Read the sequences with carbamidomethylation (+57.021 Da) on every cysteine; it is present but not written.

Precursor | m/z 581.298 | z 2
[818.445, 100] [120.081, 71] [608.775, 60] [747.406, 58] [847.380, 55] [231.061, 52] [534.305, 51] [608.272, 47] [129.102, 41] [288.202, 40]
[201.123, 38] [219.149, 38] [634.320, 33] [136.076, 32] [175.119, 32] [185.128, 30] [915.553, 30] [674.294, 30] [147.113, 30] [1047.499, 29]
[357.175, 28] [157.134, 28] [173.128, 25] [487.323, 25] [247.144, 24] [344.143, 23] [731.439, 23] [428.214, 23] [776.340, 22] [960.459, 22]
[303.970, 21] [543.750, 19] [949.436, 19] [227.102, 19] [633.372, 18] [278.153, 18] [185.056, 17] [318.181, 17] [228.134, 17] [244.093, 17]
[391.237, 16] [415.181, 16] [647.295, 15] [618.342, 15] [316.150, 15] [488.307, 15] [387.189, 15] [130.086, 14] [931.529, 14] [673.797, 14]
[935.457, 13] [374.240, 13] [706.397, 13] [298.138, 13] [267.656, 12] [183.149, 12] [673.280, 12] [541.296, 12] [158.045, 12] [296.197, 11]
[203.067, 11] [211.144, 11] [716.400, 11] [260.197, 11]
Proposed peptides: {"N[Deamidated]DIAINELMK": "95%"}
PTMs: deamidation on N1
Theoretical neutral mass: 1160.5747 Da
Share of listed intensity explained: 31%
Cleavages seen: 7 of 9
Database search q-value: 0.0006
Protein's organism: Homo sapiens
Observed mass: 1160.581 Da
Assigned peaks:
y7: 818.445
y6: 747.406
b2: 231.061
y1-H2O: 129.102
y5: 634.320
y1: 147.113
int(INE): 357.175
b3: 344.143
int(AINE): 428.214
y2: 278.153
y3: 391.237
b4: 415.181
a3: 316.150
a4: 387.189
y1-NH3: 130.086
y8: 931.529
a2: 203.067

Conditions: The sample is from Homo sapiens. Experimental condition: strain: RD cell line; EV-A71 strain H; material: cells; medium: DMEM with 2% FBS; treatment: EV-A71 infection + Pien Tze Huang; dose: 20 µg/mL Pien Tze Huang; MOI 0.01; time: 24 h. The digestion used trypsin. Spectra from Q Exactive HF, fragmentation method HCD.